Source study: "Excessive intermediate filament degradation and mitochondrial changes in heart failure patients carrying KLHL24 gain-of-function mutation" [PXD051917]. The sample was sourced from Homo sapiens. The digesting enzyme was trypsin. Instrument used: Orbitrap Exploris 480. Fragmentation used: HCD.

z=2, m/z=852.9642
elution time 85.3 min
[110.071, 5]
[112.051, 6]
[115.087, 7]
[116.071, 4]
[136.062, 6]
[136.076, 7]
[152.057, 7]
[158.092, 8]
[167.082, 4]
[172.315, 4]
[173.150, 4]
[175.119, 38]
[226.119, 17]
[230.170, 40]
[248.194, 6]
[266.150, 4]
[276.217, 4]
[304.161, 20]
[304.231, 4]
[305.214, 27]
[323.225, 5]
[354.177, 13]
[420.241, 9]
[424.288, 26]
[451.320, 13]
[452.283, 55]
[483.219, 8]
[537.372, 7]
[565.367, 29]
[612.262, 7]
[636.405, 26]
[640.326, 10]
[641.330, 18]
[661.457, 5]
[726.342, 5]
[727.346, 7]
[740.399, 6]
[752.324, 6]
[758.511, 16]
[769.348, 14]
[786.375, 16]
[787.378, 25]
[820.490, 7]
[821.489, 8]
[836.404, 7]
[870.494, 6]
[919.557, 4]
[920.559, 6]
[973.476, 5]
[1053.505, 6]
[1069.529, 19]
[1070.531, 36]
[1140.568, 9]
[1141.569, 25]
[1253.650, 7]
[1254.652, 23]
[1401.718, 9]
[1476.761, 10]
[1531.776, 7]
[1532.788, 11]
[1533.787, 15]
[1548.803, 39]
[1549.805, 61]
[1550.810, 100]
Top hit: [TMTpro]-FIAPSVPQQEER - 99%
Modifications: a TMTpro tag on the N-terminus
Formula: C70[13C]7H122N18[15N]2O23
Theoretical neutral mass: 1703.9167 Da
Error: -1.7 ppm
Cleavages seen: 7 of 11
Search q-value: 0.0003
From protein: Coiled-coil domain-containing protein 141 (CCDC141, Q6ZP82)
Location: 1058-1069
Species: Homo sapiens
Observed mass: 1703.914 Da
Residues the ladder does not order: P4-S5, P7-E10
Peak assignments: {"158.092": "y1-NH3+", "175.119": "y1+", "304.161": "y2+", "305.214": "tag ion", "354.177": "internal PQQ", "424.288": "a1+", "452.283": "b1+", "483.219": "internal PQQE", "537.372": "a2+", "565.367": "b2+", "612.262": "internal PQQEE", "636.405": "b3+", "769.348": "y6-NH3+", "786.375": "y6+", "820.490": "b5+", "919.557": "b6+", "1069.529": "y9+", "1140.568": "y10+", "1253.650": "y11+"}